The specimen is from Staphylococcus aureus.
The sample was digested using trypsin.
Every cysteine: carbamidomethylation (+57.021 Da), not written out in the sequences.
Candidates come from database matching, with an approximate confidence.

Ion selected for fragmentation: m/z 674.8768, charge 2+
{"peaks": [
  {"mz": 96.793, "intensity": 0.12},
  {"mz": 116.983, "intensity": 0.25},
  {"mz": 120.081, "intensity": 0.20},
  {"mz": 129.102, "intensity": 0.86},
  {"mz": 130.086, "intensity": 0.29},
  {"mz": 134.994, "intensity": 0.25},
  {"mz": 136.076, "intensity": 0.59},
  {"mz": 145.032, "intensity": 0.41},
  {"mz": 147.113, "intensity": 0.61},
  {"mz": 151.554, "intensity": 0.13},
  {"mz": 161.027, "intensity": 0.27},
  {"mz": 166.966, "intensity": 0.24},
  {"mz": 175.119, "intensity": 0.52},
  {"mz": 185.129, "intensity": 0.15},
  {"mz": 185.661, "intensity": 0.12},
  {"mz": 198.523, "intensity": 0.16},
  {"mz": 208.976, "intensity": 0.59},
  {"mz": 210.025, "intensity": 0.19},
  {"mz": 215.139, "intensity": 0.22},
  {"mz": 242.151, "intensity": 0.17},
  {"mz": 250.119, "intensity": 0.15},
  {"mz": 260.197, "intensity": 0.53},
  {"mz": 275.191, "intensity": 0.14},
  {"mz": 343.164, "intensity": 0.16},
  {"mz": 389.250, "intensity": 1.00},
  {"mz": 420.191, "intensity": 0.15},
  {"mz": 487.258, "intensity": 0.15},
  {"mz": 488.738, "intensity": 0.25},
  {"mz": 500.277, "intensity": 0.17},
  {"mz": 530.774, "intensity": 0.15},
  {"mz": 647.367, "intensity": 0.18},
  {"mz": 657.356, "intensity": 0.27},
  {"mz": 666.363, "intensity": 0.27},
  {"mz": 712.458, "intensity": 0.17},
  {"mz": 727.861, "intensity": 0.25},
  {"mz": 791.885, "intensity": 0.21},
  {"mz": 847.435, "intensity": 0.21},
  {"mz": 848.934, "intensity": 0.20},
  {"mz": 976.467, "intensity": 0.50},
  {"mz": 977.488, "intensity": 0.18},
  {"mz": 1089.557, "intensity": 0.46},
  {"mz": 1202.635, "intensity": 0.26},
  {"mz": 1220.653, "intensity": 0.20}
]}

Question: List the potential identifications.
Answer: KGSSNYPIEILK
Confidence in the match: very strong
Other candidates: -

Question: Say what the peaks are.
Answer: y1 = 147.113; y2 = 260.197; y6 = 712.458; y11 = 1220.653; b8 = 847.435; b9 = 976.467; b9 2+ = 488.738; b10 = 1089.557; b11 = 1202.635; y1-H2O = 129.102; y1-NH3 = 130.086; b4-NH3 = 343.164; p-NH3 2+ = 666.363; imm Y = 136.076

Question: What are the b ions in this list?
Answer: b8, b9, b10 and b11.

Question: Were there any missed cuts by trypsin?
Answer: missed=1; after K1.

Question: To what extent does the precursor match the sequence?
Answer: Referenced to the computed m/z of 674.8772, the error is -0.6 ppm.